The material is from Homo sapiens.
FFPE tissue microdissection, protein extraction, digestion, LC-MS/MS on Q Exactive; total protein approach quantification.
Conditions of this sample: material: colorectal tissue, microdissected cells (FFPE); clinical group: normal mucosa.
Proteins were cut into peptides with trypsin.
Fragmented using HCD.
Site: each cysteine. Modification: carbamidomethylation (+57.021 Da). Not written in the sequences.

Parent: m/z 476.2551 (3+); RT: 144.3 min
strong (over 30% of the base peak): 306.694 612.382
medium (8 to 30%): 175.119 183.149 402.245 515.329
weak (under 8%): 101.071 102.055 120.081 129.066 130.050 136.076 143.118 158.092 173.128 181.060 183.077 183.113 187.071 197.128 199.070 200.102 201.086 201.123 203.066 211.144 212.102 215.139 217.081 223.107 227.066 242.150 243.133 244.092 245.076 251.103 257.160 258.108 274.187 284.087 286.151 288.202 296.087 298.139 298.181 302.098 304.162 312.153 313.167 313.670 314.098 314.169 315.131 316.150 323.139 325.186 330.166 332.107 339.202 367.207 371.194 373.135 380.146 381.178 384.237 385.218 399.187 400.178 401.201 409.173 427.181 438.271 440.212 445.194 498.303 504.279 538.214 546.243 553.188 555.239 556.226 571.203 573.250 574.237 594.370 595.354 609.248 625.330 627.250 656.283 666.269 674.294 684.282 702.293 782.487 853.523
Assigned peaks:
  175.119 y1 +R
  274.187 y2 +V
  402.245 y3 +Q
  515.329 y4 +L
  612.382 y5 +P
  306.694 y5^2+
  782.487 y7 +GL
  853.523 y8 +A
  245.076 b2 +ED
  332.107 b3 +S
  445.194 b4 +L
  574.237 b5 +E
  702.293 b7 +AG
  158.092 y1-17
  257.160 y2-17
  384.237 y3-18
  385.218 y3-17
  498.303 y4-17
  595.354 y5-17
  298.181 y5-17^2+
  227.066 b2-18
  314.098 b3-18
  427.181 b4-18
  556.226 b5-18
  684.282 b7-18
  102.055 a1
  217.081 a2
  546.243 a5
  674.294 a7
  129.066 AG internal
  173.128 SL-28 internal
  183.077 EA-18 internal
  183.113 SL-18 internal
  183.149 LP-28 internal
  201.086 EA internal
  201.123 SL internal
  203.066 DS internal
  211.144 LP internal
  215.139 LE-28 internal
  242.150 LQ internal
  243.133 LE internal
  258.108 EAG internal
  298.139 DSL-18 internal
  312.153 SLE-18 internal
  314.169 LEA internal
  316.150 DSL internal
  330.166 SLE internal
  339.202 PLQ internal
  371.194 LEAG internal
  401.201 SLEA internal
  438.271 PLQV internal
  101.071 imm. Q
Peptide call: EDSLEAGLPLQVR
Match probability: 0.99
Next best: none in contention
Formula: C61H103N17O22 | Explained intensity: 79% | Neutral mass: 1425.743 Da | Order taken from the database: E1-D2